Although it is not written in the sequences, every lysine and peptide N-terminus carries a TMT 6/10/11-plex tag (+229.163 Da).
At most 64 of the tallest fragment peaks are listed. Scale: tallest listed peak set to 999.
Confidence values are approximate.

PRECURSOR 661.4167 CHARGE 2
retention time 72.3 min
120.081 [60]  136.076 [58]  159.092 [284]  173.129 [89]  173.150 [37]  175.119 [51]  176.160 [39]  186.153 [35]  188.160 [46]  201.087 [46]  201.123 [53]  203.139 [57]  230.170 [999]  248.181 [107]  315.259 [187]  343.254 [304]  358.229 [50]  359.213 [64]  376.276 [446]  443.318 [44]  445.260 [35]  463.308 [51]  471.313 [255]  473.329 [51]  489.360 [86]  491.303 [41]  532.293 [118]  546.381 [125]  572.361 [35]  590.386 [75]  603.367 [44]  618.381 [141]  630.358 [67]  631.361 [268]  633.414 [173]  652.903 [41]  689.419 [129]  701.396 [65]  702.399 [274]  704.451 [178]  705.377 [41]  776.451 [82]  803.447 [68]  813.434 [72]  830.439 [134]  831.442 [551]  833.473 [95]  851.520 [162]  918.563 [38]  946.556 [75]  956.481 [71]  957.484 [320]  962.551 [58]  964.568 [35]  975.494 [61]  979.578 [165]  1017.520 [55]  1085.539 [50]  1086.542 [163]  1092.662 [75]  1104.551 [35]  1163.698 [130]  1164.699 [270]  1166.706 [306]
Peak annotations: {"230.170": "cleaved tag", "376.276": "y1", "343.254": "b1", "471.313": "b2", "315.259": "a1", "704.451": "y5", "633.414": "y4", "979.578": "y7", "851.520": "y6", "618.381": "b3", "689.419": "b4", "546.381": "y3", "833.473": "b6", "489.360": "y2", "776.451": "b5", "590.386": "a3", "946.556": "b7", "120.081": "immonium F", "962.551": "y7-NH3", "443.318": "a2", "652.903": "prec-NH3++", "918.563": "a7"}
Peptide candidates:
1. LQFASGLK 99%
Mods: only the fixed ones
Monoisotopic mass: 1320.8171 Da
Mass error: +1.3 ppm
Cleavages seen: 7 of 7
From protein: RH49821p (yellow-d2, Q9W1R0)
Position in protein: 355-362
Species: Drosophila melanogaster
Neutral mass: 1320.819 Da
Order taken from the database: none

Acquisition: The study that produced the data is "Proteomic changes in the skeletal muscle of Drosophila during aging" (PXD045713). This sample is of Drosophila melanogaster origin. Recorded for this sample: run type: fraction series; strain: w1118; material: thorax (skeletal muscle), male; mixed conditions: age 1 week and 8 weeks; fraction: 15. The proteins were cleaved with trypsin. Setup: Orbitrap Fusion, HCD.